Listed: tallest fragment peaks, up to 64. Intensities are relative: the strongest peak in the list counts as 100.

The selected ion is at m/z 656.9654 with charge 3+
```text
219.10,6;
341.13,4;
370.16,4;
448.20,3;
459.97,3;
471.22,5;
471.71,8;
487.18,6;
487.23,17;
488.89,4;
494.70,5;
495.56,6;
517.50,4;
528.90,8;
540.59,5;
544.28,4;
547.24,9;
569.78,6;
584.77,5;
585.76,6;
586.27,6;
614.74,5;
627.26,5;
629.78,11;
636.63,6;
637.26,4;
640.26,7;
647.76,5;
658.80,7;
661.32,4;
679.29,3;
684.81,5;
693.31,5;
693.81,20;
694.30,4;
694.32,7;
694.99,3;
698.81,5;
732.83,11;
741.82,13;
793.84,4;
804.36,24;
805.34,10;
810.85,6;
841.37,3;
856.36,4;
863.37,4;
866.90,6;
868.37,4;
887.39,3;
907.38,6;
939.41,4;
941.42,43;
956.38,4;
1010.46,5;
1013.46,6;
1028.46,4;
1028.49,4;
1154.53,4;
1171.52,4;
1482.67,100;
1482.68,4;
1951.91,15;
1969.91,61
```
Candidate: TTFHPAGSSAAHSGH[+57.0215]YQR
Certainty: very weak, 35%
Competing matches: other [moderate, 65%]
Interpreted peaks:
ion	m/z
y7+	941.42
y6+	804.36
b4+	487.23
y14-H2O++	732.83
b7-H2O+	694.32
y10++	585.76
y7++	471.22
b11-H2O+	1010.46
y13++	693.31
y13-NH3++	684.81
y14+	1482.68
b11+	1028.49
b9-H2O+	868.37

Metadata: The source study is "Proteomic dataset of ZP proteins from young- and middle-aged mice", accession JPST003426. Sample from Mus musculus. Sample details: material: zona pellucida from MII oocytes. Digest: trypsin.